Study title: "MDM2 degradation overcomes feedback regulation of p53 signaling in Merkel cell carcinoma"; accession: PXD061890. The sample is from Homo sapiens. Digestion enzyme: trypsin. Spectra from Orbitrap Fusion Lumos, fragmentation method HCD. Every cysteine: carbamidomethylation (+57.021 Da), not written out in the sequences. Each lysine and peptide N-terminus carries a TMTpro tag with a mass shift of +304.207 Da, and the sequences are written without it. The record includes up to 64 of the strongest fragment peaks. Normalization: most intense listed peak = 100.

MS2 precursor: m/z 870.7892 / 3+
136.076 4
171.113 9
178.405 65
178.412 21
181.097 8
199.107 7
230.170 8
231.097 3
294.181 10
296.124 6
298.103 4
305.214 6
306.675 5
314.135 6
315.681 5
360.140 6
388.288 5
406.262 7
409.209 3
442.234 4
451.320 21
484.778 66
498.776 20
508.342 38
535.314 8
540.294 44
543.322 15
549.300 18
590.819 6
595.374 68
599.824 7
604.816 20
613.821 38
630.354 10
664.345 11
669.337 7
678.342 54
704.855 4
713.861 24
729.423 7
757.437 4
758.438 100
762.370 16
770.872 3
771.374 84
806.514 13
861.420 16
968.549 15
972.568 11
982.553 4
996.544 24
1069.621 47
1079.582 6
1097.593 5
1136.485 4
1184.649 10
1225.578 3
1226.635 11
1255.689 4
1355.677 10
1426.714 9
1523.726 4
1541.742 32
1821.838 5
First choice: THSVN(-nh3)GITEEADPTIYSGK, probability 0.75
Annotation:
136.076 4 imm. Y
171.113 9 int GI
178.405 65 unassigned
178.412 21 unassigned
181.097 8 int PT-H2O
199.107 7 int PT
230.170 8 unassigned
231.097 3 int TE
294.181 10 unassigned
296.124 6 int DPT-H2O
298.103 4 unassigned
305.214 6 cleaved tag
306.675 5 b3-H2O^2+
314.135 6 int DPT
315.681 5 b3^2+
360.140 6 int TEE
388.288 5 unassigned
406.262 7 b1
409.209 3 unassigned
442.234 4 b6^2+
451.320 21 y1
484.778 66 unassigned
498.776 20 b7^2+
508.342 38 y2
535.314 8 y7^2+
540.294 44 b8-H2O^2+
543.322 15 b2
549.300 18 b8^2+
590.819 6 unassigned
595.374 68 y3
599.824 7 unassigned
604.816 20 b9-H2O^2+
613.821 38 b9^2+
630.354 10 b3
664.345 11 unassigned
669.337 7 b10-H2O^2+
678.342 54 b10^2+
704.855 4 b11-H2O^2+
713.861 24 b11^2+
729.423 7 b4
757.437 4 unassigned
758.438 100 y4
762.370 16 b12-H2O^2+
770.872 3 unassigned
771.374 84 b12^2+
806.514 13 unassigned
861.420 16 b14-H2O^2+
968.549 15 a7
972.568 11 y6
982.553 4 unassigned
996.544 24 b7
1069.621 47 y7
1079.582 6 b8-H2O
1097.593 5 b8
1136.485 4 unassigned
1184.649 10 y8
1225.578 3 unassigned
1226.635 11 b9
1255.689 4 y9
1355.677 10 b10
1426.714 9 b11
1523.726 4 b12-H2O
1541.742 32 b12
1821.838 5 unassigned